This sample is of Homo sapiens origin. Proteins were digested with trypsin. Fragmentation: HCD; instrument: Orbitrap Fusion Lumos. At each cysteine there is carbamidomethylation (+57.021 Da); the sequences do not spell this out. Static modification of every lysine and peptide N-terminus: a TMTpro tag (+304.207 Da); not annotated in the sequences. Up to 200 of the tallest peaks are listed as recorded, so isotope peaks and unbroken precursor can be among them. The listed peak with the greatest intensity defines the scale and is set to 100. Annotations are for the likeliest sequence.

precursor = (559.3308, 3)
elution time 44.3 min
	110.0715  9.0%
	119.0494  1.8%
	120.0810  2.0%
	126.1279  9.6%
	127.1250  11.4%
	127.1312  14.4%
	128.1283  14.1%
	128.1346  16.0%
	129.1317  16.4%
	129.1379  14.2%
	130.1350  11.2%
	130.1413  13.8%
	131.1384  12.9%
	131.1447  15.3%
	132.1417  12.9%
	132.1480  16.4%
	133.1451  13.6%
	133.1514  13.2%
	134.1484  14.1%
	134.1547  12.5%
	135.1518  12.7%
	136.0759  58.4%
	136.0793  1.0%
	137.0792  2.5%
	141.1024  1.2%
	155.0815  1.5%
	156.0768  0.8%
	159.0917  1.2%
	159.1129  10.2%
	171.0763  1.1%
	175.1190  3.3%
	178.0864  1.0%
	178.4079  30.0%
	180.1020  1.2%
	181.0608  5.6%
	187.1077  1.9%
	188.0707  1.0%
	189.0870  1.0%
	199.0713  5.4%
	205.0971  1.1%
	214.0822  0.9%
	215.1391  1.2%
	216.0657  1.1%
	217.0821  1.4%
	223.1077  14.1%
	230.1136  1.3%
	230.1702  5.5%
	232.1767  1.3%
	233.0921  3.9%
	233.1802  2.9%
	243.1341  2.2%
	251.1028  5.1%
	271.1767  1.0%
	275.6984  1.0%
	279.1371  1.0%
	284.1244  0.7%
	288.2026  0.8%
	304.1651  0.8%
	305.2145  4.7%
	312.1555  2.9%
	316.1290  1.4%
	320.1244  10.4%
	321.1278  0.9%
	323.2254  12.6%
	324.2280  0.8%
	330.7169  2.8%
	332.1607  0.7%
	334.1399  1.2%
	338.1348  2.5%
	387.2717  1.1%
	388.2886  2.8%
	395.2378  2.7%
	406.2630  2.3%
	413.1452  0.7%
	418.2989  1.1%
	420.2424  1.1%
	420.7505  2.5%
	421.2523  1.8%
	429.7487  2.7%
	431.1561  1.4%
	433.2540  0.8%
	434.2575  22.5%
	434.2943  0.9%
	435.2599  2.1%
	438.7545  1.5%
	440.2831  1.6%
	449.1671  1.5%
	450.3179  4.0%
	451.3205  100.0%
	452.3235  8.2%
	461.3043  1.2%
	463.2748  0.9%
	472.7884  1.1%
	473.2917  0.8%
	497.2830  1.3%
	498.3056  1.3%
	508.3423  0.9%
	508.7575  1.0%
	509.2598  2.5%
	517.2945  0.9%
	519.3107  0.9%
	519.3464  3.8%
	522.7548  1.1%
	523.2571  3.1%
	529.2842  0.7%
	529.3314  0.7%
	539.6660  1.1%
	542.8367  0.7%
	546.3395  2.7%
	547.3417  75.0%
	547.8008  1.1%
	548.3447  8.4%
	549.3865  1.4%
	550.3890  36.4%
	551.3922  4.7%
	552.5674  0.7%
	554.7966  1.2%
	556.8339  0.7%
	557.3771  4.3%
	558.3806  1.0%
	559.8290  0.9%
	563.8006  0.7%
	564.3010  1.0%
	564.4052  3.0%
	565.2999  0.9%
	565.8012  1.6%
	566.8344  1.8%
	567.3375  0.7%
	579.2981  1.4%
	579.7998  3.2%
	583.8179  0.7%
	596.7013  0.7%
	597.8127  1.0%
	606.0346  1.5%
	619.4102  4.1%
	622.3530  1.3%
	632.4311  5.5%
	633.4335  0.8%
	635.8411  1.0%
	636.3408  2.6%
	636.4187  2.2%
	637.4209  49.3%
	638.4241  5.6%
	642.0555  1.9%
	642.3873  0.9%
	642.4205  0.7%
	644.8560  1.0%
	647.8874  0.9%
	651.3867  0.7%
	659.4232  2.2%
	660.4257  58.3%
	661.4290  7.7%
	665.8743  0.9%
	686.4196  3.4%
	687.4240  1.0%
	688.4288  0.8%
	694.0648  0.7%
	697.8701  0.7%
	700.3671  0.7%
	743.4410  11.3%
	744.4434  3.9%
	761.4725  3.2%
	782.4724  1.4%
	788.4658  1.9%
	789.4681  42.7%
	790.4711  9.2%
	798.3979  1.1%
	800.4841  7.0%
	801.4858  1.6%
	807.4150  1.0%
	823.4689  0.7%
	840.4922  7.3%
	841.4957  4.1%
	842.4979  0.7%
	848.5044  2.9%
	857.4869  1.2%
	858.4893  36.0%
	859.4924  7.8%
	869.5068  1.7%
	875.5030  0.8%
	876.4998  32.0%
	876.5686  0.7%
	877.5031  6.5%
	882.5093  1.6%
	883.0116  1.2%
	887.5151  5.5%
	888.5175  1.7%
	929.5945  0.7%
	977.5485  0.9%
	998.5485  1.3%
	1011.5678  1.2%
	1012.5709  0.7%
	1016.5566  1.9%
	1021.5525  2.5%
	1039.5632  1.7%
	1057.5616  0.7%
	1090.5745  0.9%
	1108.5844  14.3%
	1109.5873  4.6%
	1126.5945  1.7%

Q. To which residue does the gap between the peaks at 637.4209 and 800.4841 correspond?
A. Peak-to-peak difference 163.0632; matches tyrosine (Y), residue mass 163.0633.

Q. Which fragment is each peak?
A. 126.1279 [reporter ion] | 127.1250 [reporter ion] | 127.1312 [reporter ion] | 128.1283 [reporter ion] | 128.1346 [reporter ion] | 129.1317 [reporter ion] | 129.1379 [reporter ion] | 130.1350 [reporter ion] | 130.1413 [reporter ion] | 131.1384 [reporter ion] | 131.1447 [reporter ion] | 132.1417 [reporter ion] | 132.1480 [reporter ion] | 133.1451 [reporter ion] | 133.1514 [reporter ion] | 134.1484 [reporter ion] | 134.1547 [reporter ion] | 135.1518 [reporter ion] | 136.0759 [imm Y] | 137.0792 [imm Y isotope] | 159.1129 [internal-SV-CO] | 187.1077 [internal-SV] | 189.0870 [internal-ES-CO] | 199.0713 [internal-ES-H2O] | 215.1391 [internal-IE-CO] | 217.0821 [internal-ES] | 223.1077 [internal-SY-CO] | 233.0921 [internal-SY-H2O] | 243.1341 [internal-IE] | 251.1028 [internal-SY] | 275.6984 [y2++] | 305.2145 [whole tag] | 320.1244 [internal-SYS-H2O] | 321.1278 [internal-SYS-H2O isotope] | 338.1348 [internal-SYS] | 406.2630 [a1+] | 434.2575 [b1+] | 434.2943 [y1-NH3+] | 435.2599 [b1+ isotope] | 451.3205 [y1+] | 452.3235 [y1+ isotope] | 519.3464 [a2+] | 529.3314 [b2-H2O+] | 547.3417 [b2+] | 548.3447 [b2+ isotope] | 550.3890 [y2+] | 551.3922 [y2+ isotope] | 619.4102 [y3-H2O+] | 632.4311 [a3+] | 633.4335 [a3+ isotope] | 637.4209 [y3+] | 638.4241 [y3+ isotope] | 642.4205 [b3-H2O+] | 660.4257 [b3+] | 661.4290 [b3+ isotope] | 761.4725 [a4+] | 782.4724 [y4-H2O+] | 789.4681 [b4+] | 790.4711 [b4+ isotope] | 800.4841 [y4+] | 801.4858 [y4+ isotope] | 848.5044 [a5+] | 858.4893 [b5-H2O+] | 859.4924 [b5-H2O+ isotope] | 869.5068 [y5-H2O+] | 876.4998 [b5+] | 877.5031 [b5+ isotope] | 887.5151 [y5+] | 888.5175 [y5+ isotope] | 998.5485 [y6-H2O+] | 1011.5678 [a6+] | 1012.5709 [a6+ isotope] | 1016.5566 [y6+] | 1021.5525 [b6-H2O+] | 1039.5632 [b6+] | 1108.5844 [b7-H2O+] | 1109.5873 [b7-H2O+ isotope] | 1126.5945 [b7+]

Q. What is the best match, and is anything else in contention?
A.
1. ELIESYSVK - 0.99

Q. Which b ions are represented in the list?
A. b1, b2, b3, b4, b5, b6 and b7.

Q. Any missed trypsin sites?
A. None present.

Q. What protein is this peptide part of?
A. tRNA (guanine(10)-N(2))-methyltransferase TRMT11 (TRMT11, Q7Z4G4), residues 181 to 189.